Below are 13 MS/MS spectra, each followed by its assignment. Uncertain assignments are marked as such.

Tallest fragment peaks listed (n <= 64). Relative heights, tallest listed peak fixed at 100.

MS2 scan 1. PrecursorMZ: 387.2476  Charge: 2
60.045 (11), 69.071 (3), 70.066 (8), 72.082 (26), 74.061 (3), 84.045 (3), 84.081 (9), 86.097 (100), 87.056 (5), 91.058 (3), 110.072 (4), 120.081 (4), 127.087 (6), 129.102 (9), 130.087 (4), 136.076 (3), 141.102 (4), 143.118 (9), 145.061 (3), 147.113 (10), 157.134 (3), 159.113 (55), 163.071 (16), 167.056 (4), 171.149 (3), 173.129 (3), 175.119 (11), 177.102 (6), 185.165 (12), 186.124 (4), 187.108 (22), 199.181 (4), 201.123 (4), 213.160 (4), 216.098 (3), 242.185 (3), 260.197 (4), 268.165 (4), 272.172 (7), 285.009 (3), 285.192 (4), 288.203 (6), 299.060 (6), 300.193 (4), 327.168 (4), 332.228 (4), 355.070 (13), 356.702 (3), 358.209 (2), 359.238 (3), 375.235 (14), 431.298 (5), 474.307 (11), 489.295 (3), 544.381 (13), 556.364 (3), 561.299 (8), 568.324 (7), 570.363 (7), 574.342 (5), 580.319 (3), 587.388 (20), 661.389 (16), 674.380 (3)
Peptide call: SVLVGK[Carbamyl]K
Reliability: 0.90
Calculated mass: 772.4807 Da
Precursor mass error: -0.1 ppm
Bond coverage: 4 of 6
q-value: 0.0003
Protein match: Thioredoxin peroxidase (tsaA_2, A0A071LCV2)
Residues: 2-8
Assigned peaks: y1 +K at 147.113, y3 +GK[Carbamyl] at 375.235, y4 +V at 474.307, y5 +L at 587.388, b2 +SV at 187.108, b3 +L at 300.193, y1-H2O at 129.102, y1-NH3 at 130.087, y3-NH3 at 358.209, y5-NH3 at 570.363, a1 at 60.045, a2 at 159.113, VL-CO internal at 185.165, VL internal at 213.160, immonium V at 72.082, immonium K-NH3 at 84.081, immonium L/I at 86.097

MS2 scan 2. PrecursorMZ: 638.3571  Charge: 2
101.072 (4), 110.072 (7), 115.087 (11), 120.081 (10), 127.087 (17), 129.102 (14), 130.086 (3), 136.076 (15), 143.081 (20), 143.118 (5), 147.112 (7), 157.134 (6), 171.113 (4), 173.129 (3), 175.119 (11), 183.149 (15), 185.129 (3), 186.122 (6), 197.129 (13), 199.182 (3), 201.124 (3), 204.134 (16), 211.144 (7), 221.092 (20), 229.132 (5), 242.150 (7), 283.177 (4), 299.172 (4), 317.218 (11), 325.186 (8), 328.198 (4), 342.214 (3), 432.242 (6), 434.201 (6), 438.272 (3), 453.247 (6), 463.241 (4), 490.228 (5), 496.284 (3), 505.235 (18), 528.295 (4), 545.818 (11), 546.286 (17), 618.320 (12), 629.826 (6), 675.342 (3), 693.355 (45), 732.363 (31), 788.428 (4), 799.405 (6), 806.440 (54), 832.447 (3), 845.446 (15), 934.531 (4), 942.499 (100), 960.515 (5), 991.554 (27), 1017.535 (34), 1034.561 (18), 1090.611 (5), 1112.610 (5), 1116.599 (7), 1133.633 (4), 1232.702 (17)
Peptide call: AAVGK[Carbamyl]LFNDLGK
Reliability: 0.90
Calculated mass: 1274.6983 Da
Precursor mass error: +1.1 ppm
Bond coverage: 10 of 11
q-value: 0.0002
Protein match: Large ribosomal subunit protein bL17 (rplQ, O52761)
Residues: 74-85
Assigned peaks: y1 +K at 147.112, y2 +G at 204.134, y3 +L at 317.218, y4 +D at 432.242, y5 +N at 546.286, y6 +F at 693.355, y7 +L at 806.440, y9 +GK[Carbamyl] at 1034.561, y10 +V at 1133.633, b2 +AA at 143.081, b3 +V at 242.150, b4 +G at 299.172, y1-H2O at 129.102, y1-NH3 at 130.086, y2-H2O at 186.122, y6-H2O at 675.342, y7-H2O at 788.428, y8-NH3 at 960.515, y9-NH3 at 1017.535, y10-NH3 at 1116.599, b5-NH3 at 453.247, b6-H2O^2+ at 283.177, a2 at 115.087, VGK[Carbamyl] internal at 328.198, GK[Carbamyl]L internal at 342.214, LFND internal at 490.228, immonium F at 120.081

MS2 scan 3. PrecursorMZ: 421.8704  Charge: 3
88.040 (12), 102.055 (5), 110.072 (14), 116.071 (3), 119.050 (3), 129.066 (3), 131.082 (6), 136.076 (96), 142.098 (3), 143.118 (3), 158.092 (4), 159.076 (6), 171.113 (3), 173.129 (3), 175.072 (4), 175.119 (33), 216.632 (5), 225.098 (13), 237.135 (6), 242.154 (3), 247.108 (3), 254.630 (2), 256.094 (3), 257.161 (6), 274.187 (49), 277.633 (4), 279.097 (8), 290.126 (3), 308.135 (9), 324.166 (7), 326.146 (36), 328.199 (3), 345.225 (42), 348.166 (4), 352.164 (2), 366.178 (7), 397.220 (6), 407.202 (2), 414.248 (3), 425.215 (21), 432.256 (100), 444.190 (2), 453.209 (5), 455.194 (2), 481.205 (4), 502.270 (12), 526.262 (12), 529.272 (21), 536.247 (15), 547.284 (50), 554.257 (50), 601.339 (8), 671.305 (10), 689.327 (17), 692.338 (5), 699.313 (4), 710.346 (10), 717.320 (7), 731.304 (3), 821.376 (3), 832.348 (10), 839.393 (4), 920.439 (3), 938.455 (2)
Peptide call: TSHVEYDSAVR
Reliability: 0.99
Calculated mass: 1262.5891 Da
Precursor mass error: +0.2 ppm
Bond coverage: 8 of 10
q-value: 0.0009
Protein match: Elongation factor Tu (tufA, P09591)
Residues: 65-75
Specificity: one end was not made by the enzyme
Assigned peaks: y1 +R at 175.119, y2 +V at 274.187, y3 +A at 345.225, y4 +S at 432.256, y4^2+ at 216.632, y5 +D at 547.284, y6 +Y at 710.346, y7 +E at 839.393, y8 +V at 938.455, b3 +TSH at 326.146, b4 +V at 425.215, b5 +E at 554.257, b5^2+ at 277.633, b6 +Y at 717.320, b7 +D at 832.348, y1-NH3 at 158.092, y2-NH3 at 257.161, y3-NH3 at 328.199, y4-H2O at 414.248, y5-H2O at 529.272, y6-H2O at 692.338, y7-H2O at 821.376, y8-H2O at 920.439, b3-H2O at 308.135, b4-H2O at 407.202, b5-H2O at 536.247, b6-H2O at 699.313, a4 at 397.220, a5 at 526.262, a6 at 689.327, SA-CO internal at 131.082, AV-CO internal at 143.118, SA internal at 159.076, AV internal at 171.113, SH internal at 225.098, HV internal at 237.135, YD internal at 279.097, SHV internal at 324.166, HVE-H2O internal at 348.166, HVE internal at 366.178, SHVE internal at 453.209, immonium D at 88.040, immonium E at 102.055, immonium H at 110.072, immonium Y at 136.076

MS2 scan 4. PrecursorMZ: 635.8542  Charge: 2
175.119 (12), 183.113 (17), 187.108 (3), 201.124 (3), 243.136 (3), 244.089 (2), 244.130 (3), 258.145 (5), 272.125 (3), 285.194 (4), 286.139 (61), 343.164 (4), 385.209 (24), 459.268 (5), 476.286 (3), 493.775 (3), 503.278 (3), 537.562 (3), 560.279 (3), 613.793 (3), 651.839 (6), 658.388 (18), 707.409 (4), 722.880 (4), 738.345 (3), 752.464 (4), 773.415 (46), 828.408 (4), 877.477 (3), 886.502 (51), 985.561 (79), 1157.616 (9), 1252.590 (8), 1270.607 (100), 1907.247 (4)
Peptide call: LD[Carbamidomethyl]VLDGLDVVR
Reliability: 0.90
Calculated mass: 1269.6929 Da
Precursor mass error: +0.8 ppm
Bond coverage: 6 of 10
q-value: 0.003
Protein match: Adenylosuccinate synthetase (purA, Q9HUM6)
Residues: 333-343
Assigned peaks: y1 +R at 175.119, y6 at 658.388, y7 +D at 773.415, y8 +L at 886.502, y9 +V at 985.561, y10 +D[Carbamidomethyl] at 1157.616, b2 +LD[Carbamidomethyl] at 286.139, b3 +V at 385.209, a2 at 258.145, D[Carbamidomethyl]V-CO internal at 244.130, D[Carbamidomethyl]V internal at 272.125

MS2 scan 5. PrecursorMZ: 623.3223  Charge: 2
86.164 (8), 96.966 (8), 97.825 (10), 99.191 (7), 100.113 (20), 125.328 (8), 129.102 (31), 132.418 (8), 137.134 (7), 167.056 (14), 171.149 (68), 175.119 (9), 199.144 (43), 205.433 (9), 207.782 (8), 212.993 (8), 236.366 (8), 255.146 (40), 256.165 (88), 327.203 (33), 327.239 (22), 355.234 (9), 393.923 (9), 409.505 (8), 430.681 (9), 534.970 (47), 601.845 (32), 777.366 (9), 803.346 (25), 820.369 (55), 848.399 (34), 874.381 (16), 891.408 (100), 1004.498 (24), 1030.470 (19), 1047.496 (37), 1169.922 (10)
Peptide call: VVGVAGGAEK[Carbamyl]C[Carbamidomethyl]R
Reliability: 0.40
Assigned peaks: y1 +R at 175.119, y7 at 820.369, y8 +A at 891.408, y10 +GV at 1047.496, b2 +VV at 199.144, b3 +G at 256.165, b4 +V at 355.234, y7-NH3 at 803.346, y8-NH3 at 874.381, y10-NH3 at 1030.470, a2 at 171.149, a4 at 327.239, VGVA internal at 327.203

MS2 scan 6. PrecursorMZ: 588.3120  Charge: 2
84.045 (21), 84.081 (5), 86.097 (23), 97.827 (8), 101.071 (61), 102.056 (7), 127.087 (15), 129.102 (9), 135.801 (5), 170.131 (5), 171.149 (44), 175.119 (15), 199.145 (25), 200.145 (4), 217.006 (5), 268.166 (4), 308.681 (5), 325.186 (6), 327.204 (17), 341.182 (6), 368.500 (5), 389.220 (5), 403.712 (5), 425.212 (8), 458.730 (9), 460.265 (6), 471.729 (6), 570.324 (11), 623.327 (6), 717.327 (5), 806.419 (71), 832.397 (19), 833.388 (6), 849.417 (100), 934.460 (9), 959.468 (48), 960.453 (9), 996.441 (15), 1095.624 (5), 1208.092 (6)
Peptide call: VVQPEYNK[Carbamyl]R
Reliability: 0.90
Calculated mass: 1174.6095 Da
Precursor mass error: -0.0 ppm
Bond coverage: 5 of 8
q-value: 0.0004
Protein match: Nitrite reductase (nirS, P24474)
Residues: 506-514
Assigned peaks: y1 +R at 175.119, y3 +NK[Carbamyl] at 460.265, y4 +Y at 623.327, y6 +PE at 849.417, y6^2+ at 425.212, b2 +VV at 199.145, b3 +Q at 327.204, y6-NH3 at 832.397, y7-H2O at 959.468, y7-NH3 at 960.453, a2 at 171.149, VQP internal at 325.186, immonium E-H2O at 84.045, immonium Q at 101.071, immonium E at 102.056

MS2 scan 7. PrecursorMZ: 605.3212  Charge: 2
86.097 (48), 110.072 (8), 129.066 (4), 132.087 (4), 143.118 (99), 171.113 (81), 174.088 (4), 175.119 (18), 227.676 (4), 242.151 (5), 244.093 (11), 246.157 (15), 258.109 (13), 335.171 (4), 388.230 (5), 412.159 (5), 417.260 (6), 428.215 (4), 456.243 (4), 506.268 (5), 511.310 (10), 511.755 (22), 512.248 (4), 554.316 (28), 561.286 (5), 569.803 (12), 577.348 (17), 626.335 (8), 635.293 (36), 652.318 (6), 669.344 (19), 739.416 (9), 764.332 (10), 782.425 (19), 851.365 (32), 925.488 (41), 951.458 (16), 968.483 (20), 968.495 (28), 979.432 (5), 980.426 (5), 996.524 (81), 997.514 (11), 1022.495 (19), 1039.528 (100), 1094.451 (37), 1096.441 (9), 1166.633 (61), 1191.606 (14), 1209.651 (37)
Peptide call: AVAGELDHK[Carbamyl]AR
Reliability: 0.90
Calculated mass: 1208.6262 Da
Precursor mass error: +1.4 ppm
Bond coverage: 10 of 10
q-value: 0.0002
Protein match: Fatty acid oxidation complex subunit alpha (fadB, Q9HZJ2)
Residues: 205-215
Assigned peaks: y1 +R at 175.119, y2 +A at 246.157, y3 +K[Carbamyl] at 417.260, y4 +H at 554.316, y5 +D at 669.344, y5^2+ at 335.171, y6 +L at 782.425, y7^2+ +E at 456.243, y8 +G at 968.495, y9 +A at 1039.528, y10^2+ +V at 569.803, b2 +AV at 171.113, b3 +A at 242.151, b5 +GE at 428.215, y5-NH3 at 652.318, y8-NH3 at 951.458, y9-NH3 at 1022.495, y9-NH3^2+ at 511.755, y10-NH3^2+ at 561.286, a2 at 143.118, AG internal at 129.066, AGE internal at 258.109, immonium L/I at 86.097, immonium H at 110.072

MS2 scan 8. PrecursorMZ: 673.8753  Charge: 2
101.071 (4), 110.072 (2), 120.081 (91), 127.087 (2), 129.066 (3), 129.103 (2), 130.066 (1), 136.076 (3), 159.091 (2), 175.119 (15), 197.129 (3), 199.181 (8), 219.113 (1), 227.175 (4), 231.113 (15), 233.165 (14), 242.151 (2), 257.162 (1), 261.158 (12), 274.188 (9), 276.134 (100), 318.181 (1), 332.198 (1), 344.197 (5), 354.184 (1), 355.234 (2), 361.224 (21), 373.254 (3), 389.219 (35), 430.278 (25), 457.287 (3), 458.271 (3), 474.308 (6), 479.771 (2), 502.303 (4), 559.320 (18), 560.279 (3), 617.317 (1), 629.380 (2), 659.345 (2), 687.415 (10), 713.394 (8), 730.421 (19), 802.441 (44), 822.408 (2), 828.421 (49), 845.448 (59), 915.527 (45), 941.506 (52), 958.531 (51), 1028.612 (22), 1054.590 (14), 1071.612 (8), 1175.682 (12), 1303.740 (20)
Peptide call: GAFLIDK[Carbamyl]EGVVR
Reliability: 0.90
Calculated mass: 1345.7354 Da
Precursor mass error: +0.5 ppm
Bond coverage: 10 of 11
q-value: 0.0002
Protein match: Thioredoxin peroxidase (tsaA_2, A0A071LCV2)
Residues: 127-138
Assigned peaks: y1 +R at 175.119, y2 +V at 274.188, y3 +V at 373.254, y4 +G at 430.278, y5 +E at 559.320, y6 +K[Carbamyl] at 730.421, y7 +D at 845.448, y8 +I at 958.531, y8^2+ at 479.771, y9 +L at 1071.612, b2 +GA at 129.066, b3 +F at 276.134, b4 +L at 389.219, b5 +I at 502.303, y2-NH3 at 257.162, y6-NH3 at 713.394, y7-NH3 at 828.421, y8-NH3 at 941.506, y9-NH3 at 1054.590, a2 at 101.071, a4 at 361.224, a5 at 474.308, LI-CO internal at 199.181, AF internal at 219.113, LI internal at 227.175, FL-CO internal at 233.165, FL internal at 261.158, AFL internal at 332.198, immonium F at 120.081

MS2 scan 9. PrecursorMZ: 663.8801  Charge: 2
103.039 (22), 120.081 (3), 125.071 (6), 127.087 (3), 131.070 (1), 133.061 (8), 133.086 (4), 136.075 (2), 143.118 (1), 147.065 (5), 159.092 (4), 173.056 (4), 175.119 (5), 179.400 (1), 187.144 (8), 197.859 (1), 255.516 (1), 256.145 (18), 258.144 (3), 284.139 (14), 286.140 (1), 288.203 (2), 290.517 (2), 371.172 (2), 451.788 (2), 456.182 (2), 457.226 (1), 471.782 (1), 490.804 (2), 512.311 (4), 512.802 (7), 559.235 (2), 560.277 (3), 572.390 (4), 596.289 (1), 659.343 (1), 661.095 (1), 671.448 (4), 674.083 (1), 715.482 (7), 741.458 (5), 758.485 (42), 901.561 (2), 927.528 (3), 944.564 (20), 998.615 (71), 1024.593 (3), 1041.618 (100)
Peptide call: DGLPWSVK[Carbamyl]LLR
Reliability: 0.90
Calculated mass: 1325.7456 Da
Precursor mass error: +0.1 ppm
Bond coverage: 8 of 10
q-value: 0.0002
Protein match: NADH-quinone oxidoreductase subunit F (nuoF, Q9I0J7)
Residues: 369-379
Assigned peaks: y1 +R at 175.119, y2 +L at 288.203, y4 +K[Carbamyl]L at 572.390, y5 +V at 671.448, y6 +S at 758.485, y7 +W at 944.564, y8 +P at 1041.618, b2 +DG at 173.056, b3 +L at 286.140, y6-NH3 at 741.458, y7-NH3 at 927.528, y8-NH3 at 1024.593, y8-H2O^2+ at 512.311, y8-NH3^2+ at 512.802, a3 at 258.144, PW-CO internal at 256.145, PW internal at 284.139, PWS internal at 371.172, immonium W at 159.092

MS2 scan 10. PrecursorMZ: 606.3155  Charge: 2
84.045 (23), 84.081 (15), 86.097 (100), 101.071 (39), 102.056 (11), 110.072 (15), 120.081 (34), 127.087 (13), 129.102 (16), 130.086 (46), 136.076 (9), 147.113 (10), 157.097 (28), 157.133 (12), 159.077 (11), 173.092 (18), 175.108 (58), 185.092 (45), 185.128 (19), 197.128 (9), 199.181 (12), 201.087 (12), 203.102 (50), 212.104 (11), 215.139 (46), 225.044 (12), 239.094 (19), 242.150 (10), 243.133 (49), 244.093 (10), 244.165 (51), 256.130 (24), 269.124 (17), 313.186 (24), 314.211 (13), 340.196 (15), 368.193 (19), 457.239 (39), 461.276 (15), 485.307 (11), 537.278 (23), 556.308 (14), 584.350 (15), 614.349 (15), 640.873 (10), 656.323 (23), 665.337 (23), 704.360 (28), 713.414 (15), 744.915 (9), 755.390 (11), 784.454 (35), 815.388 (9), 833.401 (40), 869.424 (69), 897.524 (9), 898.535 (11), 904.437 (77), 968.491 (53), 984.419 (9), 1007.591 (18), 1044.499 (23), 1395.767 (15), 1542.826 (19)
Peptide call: LEVGFQYAAGR as its M+1 isotope
Reliability: 0.70
Assigned peaks: y5 at 537.278, y6 +Q at 665.337, y8 +GF at 869.424, y9 +V at 968.491, b2 +LE at 243.133, a2 at 215.139, a3 at 314.211, immonium E-H2O at 84.045, immonium L/I at 86.097, immonium Q at 101.071, immonium E at 102.056, immonium F at 120.081, immonium Y at 136.076

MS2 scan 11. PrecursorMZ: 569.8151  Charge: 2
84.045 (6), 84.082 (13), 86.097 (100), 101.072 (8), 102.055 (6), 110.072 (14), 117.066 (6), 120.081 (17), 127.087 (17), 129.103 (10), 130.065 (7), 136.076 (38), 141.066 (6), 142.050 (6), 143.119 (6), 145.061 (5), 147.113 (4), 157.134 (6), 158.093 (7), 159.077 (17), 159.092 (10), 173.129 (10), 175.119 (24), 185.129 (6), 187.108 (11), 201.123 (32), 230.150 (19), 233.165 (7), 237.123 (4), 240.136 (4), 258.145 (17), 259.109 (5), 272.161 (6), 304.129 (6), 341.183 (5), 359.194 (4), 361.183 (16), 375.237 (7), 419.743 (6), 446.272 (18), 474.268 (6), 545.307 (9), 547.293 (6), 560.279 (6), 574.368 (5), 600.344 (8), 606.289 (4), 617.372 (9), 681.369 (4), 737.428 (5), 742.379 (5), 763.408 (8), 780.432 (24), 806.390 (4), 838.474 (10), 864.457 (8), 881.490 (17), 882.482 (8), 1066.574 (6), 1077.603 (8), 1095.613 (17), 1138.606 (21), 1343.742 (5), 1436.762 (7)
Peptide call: SGLTYK[Carbamyl]ASLR
Reliability: 0.90
Calculated mass: 1137.6142 Da
Precursor mass error: +1.3 ppm
Bond coverage: 7 of 9
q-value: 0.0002
Protein match: DNA gyrase subunit B (gyrB, Q9I7C2)
Residues: 645-654
Assigned peaks: y1 +R at 175.119, y3 +SL at 375.237, y4 +A at 446.272, y5 +K[Carbamyl] at 617.372, y6 +Y at 780.432, y7 +T at 881.490, b2 +SG at 145.061, b3 +L at 258.145, b4 +T at 359.194, y1-NH3 at 158.093, y5-NH3 at 600.344, y6-NH3 at 763.408, y7-NH3 at 864.457, b3-H2O at 240.136, b4-H2O at 341.183, a2 at 117.066, a3 at 230.150, AS-H2O internal at 141.066, AS internal at 159.077, SL-CO internal at 173.129, SL internal at 201.123, GLT internal at 272.161, immonium L/I at 86.097, immonium Y at 136.076

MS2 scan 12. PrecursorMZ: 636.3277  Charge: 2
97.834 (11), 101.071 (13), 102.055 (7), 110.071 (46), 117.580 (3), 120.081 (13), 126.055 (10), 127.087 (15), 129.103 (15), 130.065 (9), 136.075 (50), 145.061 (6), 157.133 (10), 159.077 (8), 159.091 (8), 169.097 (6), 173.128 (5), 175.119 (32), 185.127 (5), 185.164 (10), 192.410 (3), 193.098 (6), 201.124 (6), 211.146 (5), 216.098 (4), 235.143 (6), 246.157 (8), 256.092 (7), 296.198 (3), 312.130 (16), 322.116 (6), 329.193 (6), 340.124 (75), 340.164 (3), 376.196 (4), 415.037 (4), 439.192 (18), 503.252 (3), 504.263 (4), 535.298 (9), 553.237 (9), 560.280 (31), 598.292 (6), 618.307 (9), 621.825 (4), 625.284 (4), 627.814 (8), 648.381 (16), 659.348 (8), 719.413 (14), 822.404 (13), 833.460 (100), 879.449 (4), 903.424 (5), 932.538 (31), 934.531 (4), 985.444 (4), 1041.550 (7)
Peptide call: S[Formyl]SHVNAGGFVLR
Reliability: 0.30
Runners-up: SS[Formyl]HVNAGGFVLR, 0.30; [Formyl]-SSHVNAGGFVLR, 0.25
Localization is not certain.
Protein match: Glutaminase-asparaginase (ansB, Q9I407)
Residues: 305-316
Assigned peaks for the leading candidate: y1 +R at 175.119, y6 at 648.381, y7 +A at 719.413, y8 +N at 833.460, y9 +V at 932.538, y10^2+ +H at 535.298, b3 +S[Formyl]SH at 340.124, b4 +V at 439.192, b5 +N at 553.237, b3-H2O at 322.116, a3 at 312.130, precursor-NH3^2+ at 627.814, immonium H at 110.071, immonium F at 120.081

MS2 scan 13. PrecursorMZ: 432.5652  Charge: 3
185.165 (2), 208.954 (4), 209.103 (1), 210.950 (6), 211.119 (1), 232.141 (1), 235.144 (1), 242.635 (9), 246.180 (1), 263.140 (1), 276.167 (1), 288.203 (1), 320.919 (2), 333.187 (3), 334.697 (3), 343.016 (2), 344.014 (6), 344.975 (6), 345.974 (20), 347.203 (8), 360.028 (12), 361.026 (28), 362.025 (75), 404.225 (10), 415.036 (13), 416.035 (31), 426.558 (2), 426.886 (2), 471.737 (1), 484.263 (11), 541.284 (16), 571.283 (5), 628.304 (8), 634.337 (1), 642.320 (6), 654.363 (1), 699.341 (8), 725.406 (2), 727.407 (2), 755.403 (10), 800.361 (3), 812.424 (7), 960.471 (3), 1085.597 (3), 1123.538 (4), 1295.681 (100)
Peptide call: ARVEDALH[Carbamidomethyl]ATR
Reliability: 0.25
Runners-up: ARVE[Carbamidomethyl]DALHATR, 0.05
Localization is not certain.
Assigned peaks for the leading candidate: y2 +TR at 276.167, y3 +A at 347.203, y4 +H[Carbamidomethyl] at 541.284, y5 +L at 654.363, y6 +A at 725.406, b5 at 571.283, b6 +A at 642.320, b7 +L at 755.403, b2-NH3 at 211.119, a7 at 727.407, precursor-H2O^3+ at 426.558, precursor-NH3^3+ at 426.886, precursor at 1295.681

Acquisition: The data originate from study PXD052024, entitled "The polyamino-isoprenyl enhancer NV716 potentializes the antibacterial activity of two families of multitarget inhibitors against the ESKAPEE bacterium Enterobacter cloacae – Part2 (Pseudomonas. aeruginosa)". Species: Pseudomonas aeruginosa BWHPSA046. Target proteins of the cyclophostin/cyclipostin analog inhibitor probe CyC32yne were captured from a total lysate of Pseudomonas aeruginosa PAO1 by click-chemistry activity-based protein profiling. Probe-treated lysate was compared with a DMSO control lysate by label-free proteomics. The protease used was trypsin. Instrument = Q Exactive Plus. Note that fragments of known charge are reported as if singly charged.